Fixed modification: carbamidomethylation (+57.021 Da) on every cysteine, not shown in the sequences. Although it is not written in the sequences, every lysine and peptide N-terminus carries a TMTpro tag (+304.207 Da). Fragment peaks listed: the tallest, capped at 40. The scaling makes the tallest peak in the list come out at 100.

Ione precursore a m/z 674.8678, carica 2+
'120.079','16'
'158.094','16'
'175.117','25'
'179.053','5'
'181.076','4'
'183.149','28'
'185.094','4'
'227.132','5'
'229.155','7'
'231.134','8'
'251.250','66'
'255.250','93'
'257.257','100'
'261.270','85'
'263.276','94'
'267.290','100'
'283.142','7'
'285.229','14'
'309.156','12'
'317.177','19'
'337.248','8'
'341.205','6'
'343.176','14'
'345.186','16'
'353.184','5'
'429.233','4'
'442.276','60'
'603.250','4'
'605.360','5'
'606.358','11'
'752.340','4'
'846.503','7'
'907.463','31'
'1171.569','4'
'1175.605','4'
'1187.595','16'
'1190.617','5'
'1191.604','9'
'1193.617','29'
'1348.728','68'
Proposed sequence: PGFWDPIGR (tentative, 55%); or another sequence or form (tentative, 45%)
Measured neutral mass: 1347.721 Da
Fragment ions:
175.117  y1
442.276  y4
606.358  b3
907.463  b5
158.094  y1-NH3
1348.728  precursor
120.079  immonium F

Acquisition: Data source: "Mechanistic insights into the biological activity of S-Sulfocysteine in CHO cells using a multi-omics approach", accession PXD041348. Source species: Cricetulus griseus. Recorded for this sample: run type: fraction series; strain: CHO-K1 GS; material: cells; extract: tryptic peptides, high pH reversed-phase fraction; fraction: fraction 4. The protein sample was treated with trypsin for digestion. The instrument used was timsTOF Pro.